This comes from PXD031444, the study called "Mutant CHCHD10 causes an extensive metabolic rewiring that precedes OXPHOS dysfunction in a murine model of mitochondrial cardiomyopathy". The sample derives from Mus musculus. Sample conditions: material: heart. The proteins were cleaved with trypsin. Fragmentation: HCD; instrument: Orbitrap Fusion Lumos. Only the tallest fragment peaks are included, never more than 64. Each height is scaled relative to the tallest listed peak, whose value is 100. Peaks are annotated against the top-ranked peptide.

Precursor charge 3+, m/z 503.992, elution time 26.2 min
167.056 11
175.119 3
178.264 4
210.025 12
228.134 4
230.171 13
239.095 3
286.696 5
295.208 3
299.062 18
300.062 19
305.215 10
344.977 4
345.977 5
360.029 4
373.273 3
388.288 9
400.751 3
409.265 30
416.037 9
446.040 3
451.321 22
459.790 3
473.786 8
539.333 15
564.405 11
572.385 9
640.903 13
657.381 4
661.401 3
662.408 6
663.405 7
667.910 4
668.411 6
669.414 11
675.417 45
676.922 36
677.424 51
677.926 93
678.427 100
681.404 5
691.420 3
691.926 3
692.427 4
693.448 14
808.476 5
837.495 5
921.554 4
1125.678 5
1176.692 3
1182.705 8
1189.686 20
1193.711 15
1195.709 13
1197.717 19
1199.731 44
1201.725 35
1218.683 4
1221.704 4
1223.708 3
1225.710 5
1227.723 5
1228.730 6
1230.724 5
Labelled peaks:
m/z 286.70: b2-NH3²⁺
m/z 295.21: b2²⁺
m/z 305.22: intact tag
m/z 400.75: b4-NH3²⁺
m/z 409.27: b4²⁺
m/z 451.32: y1
m/z 473.79: b5²⁺
m/z 539.33: y6²⁺
m/z 564.41: y2
m/z 572.39: b2-NH3
m/z 693.45: y3
m/z 808.48: y4
m/z 921.55: y5
Proposed peptides:
1) [TMTpro]-KRLDELK[TMTpro]	leaning, 75%
2) K[TMTpro]RLDELK[TMTpro]	doubtful, 15%
Taxon: Mus musculus
Neutral mass: 1508.954 Da